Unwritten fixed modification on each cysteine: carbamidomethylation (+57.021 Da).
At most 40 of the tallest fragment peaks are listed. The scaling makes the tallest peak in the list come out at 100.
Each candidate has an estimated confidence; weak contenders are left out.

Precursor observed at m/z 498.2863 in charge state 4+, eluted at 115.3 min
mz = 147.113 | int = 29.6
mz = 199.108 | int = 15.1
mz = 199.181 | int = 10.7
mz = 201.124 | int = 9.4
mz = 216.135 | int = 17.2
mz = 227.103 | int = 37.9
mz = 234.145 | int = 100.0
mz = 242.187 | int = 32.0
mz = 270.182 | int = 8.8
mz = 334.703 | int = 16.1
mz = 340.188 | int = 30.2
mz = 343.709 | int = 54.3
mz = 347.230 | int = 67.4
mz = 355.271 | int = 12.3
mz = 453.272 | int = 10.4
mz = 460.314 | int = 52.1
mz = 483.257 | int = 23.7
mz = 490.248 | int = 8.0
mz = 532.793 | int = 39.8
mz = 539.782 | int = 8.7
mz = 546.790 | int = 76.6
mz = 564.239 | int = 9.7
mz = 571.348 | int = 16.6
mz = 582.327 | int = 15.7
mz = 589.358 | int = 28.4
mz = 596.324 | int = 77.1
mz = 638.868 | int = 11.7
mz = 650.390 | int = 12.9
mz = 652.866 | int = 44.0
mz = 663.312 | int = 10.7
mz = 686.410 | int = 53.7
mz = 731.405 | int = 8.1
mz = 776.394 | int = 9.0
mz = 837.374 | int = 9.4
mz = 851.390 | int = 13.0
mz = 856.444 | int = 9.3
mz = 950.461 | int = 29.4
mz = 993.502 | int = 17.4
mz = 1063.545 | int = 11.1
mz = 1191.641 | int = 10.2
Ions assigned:
147.113,y1
199.108,internal PE-CO
201.124,internal LS
216.135,y2-H2O
227.103,internal PE
234.145,y2
242.187,b2
334.703,y6-H2O²⁺
340.188,internal LPE
343.709,y6²⁺
347.230,y3
355.271,b3
453.272,internal LPEI
460.314,y4
546.790,b10²⁺
564.239,internal PDDHV
571.348,y5-H2O
589.358,y5
596.324,b11²⁺
652.866,b12²⁺
663.312,internal PDDHVV
686.410,y6
731.405,y13²⁺
856.444,b8
993.502,b9
1191.641,b11
Likeliest peptide: LKLSSPDDHVVLPEIISK
Posterior probability: 0.99
Other possibilities: n/a
Modified residues: none | Formula: C90H152N22O28 | Precursor mass error: +0.7 ppm | Intensity explained: 80% | Bonds covered: 13 of 17 | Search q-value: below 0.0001 | Observed mass: 1989.116 Da | Stretches of unproven order: L1-K2, P6-D8

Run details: Peptides were produced with trypsin as the protease. Acquisition instrument: Q Exactive.